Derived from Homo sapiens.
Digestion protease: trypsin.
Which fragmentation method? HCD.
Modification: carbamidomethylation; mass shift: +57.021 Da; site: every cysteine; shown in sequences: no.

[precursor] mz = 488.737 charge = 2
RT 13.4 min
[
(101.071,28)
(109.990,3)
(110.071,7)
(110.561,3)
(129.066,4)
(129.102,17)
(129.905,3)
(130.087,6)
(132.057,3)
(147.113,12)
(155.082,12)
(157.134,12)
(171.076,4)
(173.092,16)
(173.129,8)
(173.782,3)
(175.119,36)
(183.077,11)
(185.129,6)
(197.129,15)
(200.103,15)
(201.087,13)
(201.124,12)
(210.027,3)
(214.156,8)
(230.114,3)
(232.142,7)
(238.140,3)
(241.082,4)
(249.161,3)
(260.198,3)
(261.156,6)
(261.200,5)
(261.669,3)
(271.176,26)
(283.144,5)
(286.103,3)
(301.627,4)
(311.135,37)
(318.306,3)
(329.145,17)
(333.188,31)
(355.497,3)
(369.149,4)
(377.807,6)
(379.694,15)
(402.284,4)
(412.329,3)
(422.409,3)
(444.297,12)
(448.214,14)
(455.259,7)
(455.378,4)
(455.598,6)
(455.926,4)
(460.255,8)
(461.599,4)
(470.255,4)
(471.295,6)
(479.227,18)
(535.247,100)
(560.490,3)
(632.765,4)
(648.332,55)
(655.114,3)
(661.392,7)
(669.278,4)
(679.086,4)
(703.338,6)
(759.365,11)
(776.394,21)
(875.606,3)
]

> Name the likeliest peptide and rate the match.
EAQISDTGR [0.99]

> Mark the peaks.
101.071: immonium Q | 173.092: a2 | 173.129: internal-IS-CO | 175.119: y1 | 183.077: b2-H2O | 200.103: internal-AQ | 201.087: b2 | 201.124: internal-IS | 232.142: y2 | 311.135: b3-H2O | 329.145: b3 | 333.188: y3 | 379.694: y7-H2O^2 | 448.214: y4 | 535.247: y5 | 648.332: y6 | 759.365: y7-NH3 | 776.394: y7